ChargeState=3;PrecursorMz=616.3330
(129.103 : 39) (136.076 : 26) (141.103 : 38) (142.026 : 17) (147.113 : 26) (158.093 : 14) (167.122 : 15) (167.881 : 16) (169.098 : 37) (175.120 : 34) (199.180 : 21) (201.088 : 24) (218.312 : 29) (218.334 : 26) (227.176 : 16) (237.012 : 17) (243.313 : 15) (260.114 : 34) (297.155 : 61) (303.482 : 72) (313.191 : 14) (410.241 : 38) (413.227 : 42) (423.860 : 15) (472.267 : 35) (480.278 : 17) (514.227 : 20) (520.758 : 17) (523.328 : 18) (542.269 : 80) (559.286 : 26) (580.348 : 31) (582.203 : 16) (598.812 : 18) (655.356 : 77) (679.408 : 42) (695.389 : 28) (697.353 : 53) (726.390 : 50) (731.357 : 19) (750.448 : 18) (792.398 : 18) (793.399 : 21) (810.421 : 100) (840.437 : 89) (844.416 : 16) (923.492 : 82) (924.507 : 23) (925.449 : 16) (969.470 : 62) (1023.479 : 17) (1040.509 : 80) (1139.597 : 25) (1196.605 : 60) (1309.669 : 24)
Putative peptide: GAPAQLLGVAENALETHR, high, 99%
Mods: none
Formula: C79H131N25O26
Theoretical neutral mass: 1845.9697 Da
Mass error: +4.0 ppm
Protein match: SD03094p (mop, Q960G3)
Organism: Drosophila melanogaster
Neutral mass: 1845.977 Da
Stretches of unproven order: G1-A4, Q5-L6, T16-H17
Interpreted peaks: y1-17 = 158.09, y1 = 175.12, b4 = 297.16, int PAQL = 410.24, y3 = 413.23, y9^2+ = 520.76, int PAQLL = 523.33, y4 = 542.27, int PAQLLG = 580.35, y11^2+ = 598.81, y5 = 655.36, y6 = 726.39, y7 = 840.44, y8 = 969.47, y9-17 = 1023.48, y9 = 1040.51, y10 = 1139.60, y11 = 1196.61, y12 = 1309.67

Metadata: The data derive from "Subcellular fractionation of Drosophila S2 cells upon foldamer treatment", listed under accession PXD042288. This sample is of Drosophila melanogaster origin. The study examines how synthetic foldamers that mimic double-stranded DNA affect the chromatin-bound proteome, with a focus on interference with the origin recognition complex. Drosophila cells were grown with 10 µM foldamer or without foldamer for 48 h, then separated into subcellular fractions for proteomic comparison. Recorded for this sample: material: cultured cells; medium: Schneider's Drosophila medium; time: 48 h. Digestion of the proteins employed trypsin. MS/MS on Q Exactive HF, fragmentation by HCD.